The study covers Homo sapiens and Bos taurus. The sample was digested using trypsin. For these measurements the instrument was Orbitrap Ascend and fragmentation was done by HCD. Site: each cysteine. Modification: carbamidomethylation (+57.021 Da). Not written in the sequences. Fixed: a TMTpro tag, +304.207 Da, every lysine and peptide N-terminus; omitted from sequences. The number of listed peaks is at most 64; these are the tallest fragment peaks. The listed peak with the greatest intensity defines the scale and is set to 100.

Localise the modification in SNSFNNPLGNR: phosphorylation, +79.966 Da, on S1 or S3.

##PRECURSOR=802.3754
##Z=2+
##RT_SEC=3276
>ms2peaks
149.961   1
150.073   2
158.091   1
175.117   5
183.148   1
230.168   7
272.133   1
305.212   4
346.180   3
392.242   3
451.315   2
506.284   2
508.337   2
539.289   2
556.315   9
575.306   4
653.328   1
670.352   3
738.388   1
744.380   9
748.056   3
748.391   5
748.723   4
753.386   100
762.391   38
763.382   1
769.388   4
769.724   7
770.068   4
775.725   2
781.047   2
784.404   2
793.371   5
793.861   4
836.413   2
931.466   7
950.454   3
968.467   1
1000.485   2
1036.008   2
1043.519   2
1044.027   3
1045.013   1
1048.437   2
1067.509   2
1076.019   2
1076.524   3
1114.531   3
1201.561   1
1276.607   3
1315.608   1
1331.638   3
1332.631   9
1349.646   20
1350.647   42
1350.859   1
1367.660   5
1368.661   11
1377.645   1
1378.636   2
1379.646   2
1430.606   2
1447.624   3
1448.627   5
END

With the modification at S3, the peptide reads SNS(+79.97)FNNPLGNR. There is a fit between b1 at 392.242 and b2 at 506.284 and S3, and none between b1 at 392.242 and b2 at 506.284 and S1.

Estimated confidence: very high
Peak identities:
175.117,y1
346.180,y3
556.315,y5
670.352,y6
784.404,y7
931.466,y8
392.242,b1
506.284,b2
1048.437,b6
158.091,y1-17
272.133,y2-17
539.289,y5-17
653.328,y6-17
1000.485,y9-98
1114.531,y10-98
575.306,b3-98
836.413,b5-98
950.454,b6-98
1331.638,b10-98
753.386,precursor-98^2
793.371,precursor-18^2
793.861,precursor-17^2
305.212,cleaved tag